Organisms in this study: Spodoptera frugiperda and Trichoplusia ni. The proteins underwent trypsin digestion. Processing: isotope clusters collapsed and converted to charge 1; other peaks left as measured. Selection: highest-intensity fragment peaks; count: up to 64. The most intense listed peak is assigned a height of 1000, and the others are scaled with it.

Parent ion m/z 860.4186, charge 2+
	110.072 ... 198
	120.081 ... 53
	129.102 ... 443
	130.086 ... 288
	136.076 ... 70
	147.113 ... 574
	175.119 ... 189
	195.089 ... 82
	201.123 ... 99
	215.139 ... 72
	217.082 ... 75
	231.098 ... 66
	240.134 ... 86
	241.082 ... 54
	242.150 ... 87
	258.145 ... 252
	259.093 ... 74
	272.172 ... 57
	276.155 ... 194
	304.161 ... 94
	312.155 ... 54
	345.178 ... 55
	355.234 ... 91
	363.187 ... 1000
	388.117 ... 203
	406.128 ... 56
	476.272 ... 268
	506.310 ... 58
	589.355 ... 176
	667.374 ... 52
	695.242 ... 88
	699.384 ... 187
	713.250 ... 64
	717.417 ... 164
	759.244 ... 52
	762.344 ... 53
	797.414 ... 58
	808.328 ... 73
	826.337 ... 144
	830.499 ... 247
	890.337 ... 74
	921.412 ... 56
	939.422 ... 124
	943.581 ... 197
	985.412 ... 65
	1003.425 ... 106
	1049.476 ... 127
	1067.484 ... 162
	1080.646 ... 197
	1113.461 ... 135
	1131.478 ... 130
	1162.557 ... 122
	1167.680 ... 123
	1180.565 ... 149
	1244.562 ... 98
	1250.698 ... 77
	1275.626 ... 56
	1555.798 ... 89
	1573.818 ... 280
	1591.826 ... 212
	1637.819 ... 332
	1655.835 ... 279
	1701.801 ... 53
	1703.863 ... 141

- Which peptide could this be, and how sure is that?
  EEM(+15.99)M(+15.99)SHLIQLISEK
Confidence in the match: 0.99

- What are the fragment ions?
  m/z 363.19: y3
m/z 147.11: y1
m/z 129.10: y1-H2O
m/z 130.09: y1-NH3
m/z 476.27: y4
m/z 258.15: y2-H2O
m/z 830.50: y7
m/z 388.12: b3-H2O
m/z 110.07: H immonium
m/z 943.58: y8
m/z 1080.65: y9
m/z 276.16: y2
m/z 589.36: y5
m/z 717.42: y6
m/z 1067.48: b9-CH4SO
m/z 1180.57: b10-CH4SO
m/z 826.34: b7-CH4SO
m/z 1113.46: b9-H2O
m/z 1131.48: b9
m/z 939.42: b8-CH4SO
m/z 1167.68: y10
m/z 1003.43: b8
m/z 201.12: int(IS)
m/z 1244.56: b10
m/z 355.23: int(LIQ)
m/z 242.15: int(IQ)
m/z 217.08: int(SE)
m/z 890.34: b7
m/z 259.09: b2
m/z 231.10: a2
m/z 985.41: b8-H2O
m/z 406.13: b3
m/z 345.18: y3-H2O
m/z 241.08: b2-H2O
m/z 759.24: b6-H2O

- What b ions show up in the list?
  b2, b3, b7, b8, b9 and b10.